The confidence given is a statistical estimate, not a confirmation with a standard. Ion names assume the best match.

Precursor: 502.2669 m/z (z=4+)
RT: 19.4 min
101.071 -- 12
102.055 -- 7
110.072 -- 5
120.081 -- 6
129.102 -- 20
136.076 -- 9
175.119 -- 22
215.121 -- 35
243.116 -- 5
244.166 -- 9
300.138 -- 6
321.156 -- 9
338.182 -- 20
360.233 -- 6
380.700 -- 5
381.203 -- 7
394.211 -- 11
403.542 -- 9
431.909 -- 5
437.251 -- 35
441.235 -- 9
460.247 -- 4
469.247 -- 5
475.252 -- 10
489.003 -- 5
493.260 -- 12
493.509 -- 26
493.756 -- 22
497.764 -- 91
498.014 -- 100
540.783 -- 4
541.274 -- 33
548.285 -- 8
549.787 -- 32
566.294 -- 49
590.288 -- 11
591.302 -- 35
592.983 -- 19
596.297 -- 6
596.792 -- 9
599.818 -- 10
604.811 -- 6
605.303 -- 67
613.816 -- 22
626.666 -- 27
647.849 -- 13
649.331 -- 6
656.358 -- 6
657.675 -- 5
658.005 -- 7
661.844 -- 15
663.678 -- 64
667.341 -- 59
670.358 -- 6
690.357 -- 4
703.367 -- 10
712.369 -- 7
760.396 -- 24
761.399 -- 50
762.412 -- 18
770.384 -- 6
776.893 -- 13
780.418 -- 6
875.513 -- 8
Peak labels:
y1 +R	175.119
y2 +Y	338.182
y3 +V	437.251
y4 +E	566.294
y5 +T	667.341
y6 +L	780.418
y14+++	592.983
y15+++ +T	626.666
b9++	549.787
b10++ +Q	613.816
b11++ +L	670.358
y2-NH3	321.156
y4-H2O	548.285
y5-H2O	649.331
y6-H2O	762.412
b9-H2O++	540.783
b9-NH3++	541.274
b10-H2O++	604.811
b10-NH3++	605.303
b11-NH3++	661.844
b12-NH3++	712.369
b13-NH3++	776.893
a1	101.071
precursor-H2O++++	497.764
precursor-NH3++++	498.014
imm(E)	102.055
imm(Y)	136.076
Candidate: QTAIRERENQLTEVYR - 0.99
Calculated monoisotopic mass: 2005.0341 Da
Share of listed intensity explained: 59%
Backbone bonds with an ion: 9 of 15
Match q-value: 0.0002
Order not shown by the fragments: A3-N9

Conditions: The biological material was derived from Akkermansia muciniphila ATCC BAA-835. The sample: strain: MucT (ATCC BAA-835); material: cells; medium: basal medium; treatment: vehicle control; time: 12 h. Proteolytic enzyme: trypsin. Data were collected with HCD fragmentation on Orbitrap Exploris 480.